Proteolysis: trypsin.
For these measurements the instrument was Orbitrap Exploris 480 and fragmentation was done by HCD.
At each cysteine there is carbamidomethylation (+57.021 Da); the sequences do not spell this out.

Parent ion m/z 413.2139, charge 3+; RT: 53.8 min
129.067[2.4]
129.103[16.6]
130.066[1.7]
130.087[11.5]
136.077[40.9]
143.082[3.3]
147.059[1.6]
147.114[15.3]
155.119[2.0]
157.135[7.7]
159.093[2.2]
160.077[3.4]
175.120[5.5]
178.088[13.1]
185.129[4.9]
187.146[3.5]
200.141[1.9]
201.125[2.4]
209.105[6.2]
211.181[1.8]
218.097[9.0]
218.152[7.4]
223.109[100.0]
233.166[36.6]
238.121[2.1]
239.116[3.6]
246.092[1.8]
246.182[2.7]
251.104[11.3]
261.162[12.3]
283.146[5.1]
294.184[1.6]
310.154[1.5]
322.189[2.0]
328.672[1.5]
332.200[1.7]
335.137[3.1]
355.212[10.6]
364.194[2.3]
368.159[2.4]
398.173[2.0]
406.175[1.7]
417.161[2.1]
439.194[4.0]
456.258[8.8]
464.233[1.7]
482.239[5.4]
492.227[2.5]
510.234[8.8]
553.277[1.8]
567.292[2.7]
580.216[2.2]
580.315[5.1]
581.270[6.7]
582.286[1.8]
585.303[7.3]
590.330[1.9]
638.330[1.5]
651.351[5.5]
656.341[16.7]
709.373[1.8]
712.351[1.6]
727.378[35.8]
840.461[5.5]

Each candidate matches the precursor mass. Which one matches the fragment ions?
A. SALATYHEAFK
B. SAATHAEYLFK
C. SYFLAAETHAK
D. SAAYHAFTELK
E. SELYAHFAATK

Answer C: SYFLAAETHAK. The counts of b and y ions that match are 2 for A, 2 for B, 12 for C, 1 for D and 1 for E.

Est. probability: 0.99
Fragment matches:
- y1+, 147.114
- y2+, 218.152
- y3+, 355.212
- y4+, 456.258
- y5+, 585.303
- y6+, 656.341
- y6++, 328.672
- y7+, 727.378
- y7++, 364.194
- y8+, 840.461
- b2+, 251.104
- b3+, 398.173
- y1-H2O+, 129.103
- y1-NH3+, 130.087
- y2-H2O+, 200.141
- y2-NH3+, 201.125
- y5-H2O+, 567.292
- y6-H2O+, 638.330
- y7-H2O+, 709.373
- a2+, 223.109
- AA internal, 143.082
- LA-CO internal, 157.135
- LA internal, 185.129
- HA internal, 209.105
- FL-CO internal, 233.166
- TH internal, 239.116
- FL internal, 261.162
- THA internal, 310.154
- FLA internal, 332.200
- ETH internal, 368.159
- AETH internal, 439.194
- immonium Y, 136.077